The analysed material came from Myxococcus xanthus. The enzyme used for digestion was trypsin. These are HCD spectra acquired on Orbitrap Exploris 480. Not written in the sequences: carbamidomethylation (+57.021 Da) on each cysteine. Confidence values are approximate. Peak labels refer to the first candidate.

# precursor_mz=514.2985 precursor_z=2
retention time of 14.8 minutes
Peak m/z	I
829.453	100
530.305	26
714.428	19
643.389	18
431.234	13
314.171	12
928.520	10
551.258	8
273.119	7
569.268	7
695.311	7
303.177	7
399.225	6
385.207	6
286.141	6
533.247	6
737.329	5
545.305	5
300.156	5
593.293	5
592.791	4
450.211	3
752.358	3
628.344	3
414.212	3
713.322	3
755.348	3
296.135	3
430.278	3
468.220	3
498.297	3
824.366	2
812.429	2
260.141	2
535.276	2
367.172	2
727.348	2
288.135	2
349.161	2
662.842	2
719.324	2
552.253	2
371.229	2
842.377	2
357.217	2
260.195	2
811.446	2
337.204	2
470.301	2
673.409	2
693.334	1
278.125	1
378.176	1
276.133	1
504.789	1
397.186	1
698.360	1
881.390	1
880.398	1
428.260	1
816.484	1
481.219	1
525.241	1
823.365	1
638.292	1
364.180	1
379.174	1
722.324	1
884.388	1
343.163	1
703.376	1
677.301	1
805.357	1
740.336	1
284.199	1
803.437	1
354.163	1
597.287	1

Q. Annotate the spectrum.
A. 284.199 (internal-ALV); 286.141 (internal-VDA); 300.156 (internal-DAL); 303.177 (y3); 314.171 (b3); 385.207 (b4); 399.225 (internal-VDAL); 414.212 (y4-NH3); 431.234 (y4); 470.301 (a5); 498.297 (b5); 530.305 (y5); 643.389 (y6); 714.428 (y7); 811.446 (y8-H2O); 812.429 (y8-NH3); 829.453 (y8); 928.520 (y9)

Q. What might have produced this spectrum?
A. VVDALVQGAR - high

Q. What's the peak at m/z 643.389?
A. The ion at m/z 643.389 is y6, corresponding to the last 6 residues (LVQGAR), charge 1+.